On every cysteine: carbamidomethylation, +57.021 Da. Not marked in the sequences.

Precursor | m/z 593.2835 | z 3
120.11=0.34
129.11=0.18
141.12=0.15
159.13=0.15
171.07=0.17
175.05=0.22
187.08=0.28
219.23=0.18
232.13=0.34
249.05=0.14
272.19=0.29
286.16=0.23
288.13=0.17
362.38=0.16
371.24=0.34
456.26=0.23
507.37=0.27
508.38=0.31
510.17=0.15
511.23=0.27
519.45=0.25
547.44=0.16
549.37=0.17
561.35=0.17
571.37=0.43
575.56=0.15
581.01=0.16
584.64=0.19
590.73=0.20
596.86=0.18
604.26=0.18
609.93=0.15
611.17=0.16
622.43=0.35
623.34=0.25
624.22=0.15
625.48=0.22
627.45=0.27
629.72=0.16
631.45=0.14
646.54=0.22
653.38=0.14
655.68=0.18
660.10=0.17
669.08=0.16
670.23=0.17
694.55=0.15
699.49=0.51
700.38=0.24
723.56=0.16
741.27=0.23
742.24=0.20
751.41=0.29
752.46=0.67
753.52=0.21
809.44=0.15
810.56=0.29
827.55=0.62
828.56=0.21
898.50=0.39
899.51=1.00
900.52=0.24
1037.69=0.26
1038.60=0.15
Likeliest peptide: ACFTNM[Oxidation]PLQQDALPR (confidence 0.99)
Mods: oxidation on M6 | Molecular formula: C75H120N22O24S2 | Calculated monoisotopic mass: 1776.8287 Da | Precursor error: -0.0 ppm | Matched intensity: 29% | Backbone bonds with an ion: 8 of 14 | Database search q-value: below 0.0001 | Source protein: Uncharacterized protein (TGME49_272520, S8F506) | Location: 70-84 | Species: Toxoplasma gondii | Observed mass: 1776.829 Da
Fragment assignments: 120.11 Imm-F, 175.05 y1, 232.13 b2, 272.19 y2, 371.24 b6 2+, 456.26 y4, 519.45 y9 2+, 571.37 y5, 604.26 b10 2+, 699.49 y6, 741.27 b6, 827.55 y7, 828.56 y7 13C, 1037.69 y9, 1038.60 y9 13C

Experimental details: The biological material was derived from Toxoplasma gondii. Digestion: trypsin. Spectra from Orbitrap Eclipse. Fragment m/z values are accurate only to about 0.5.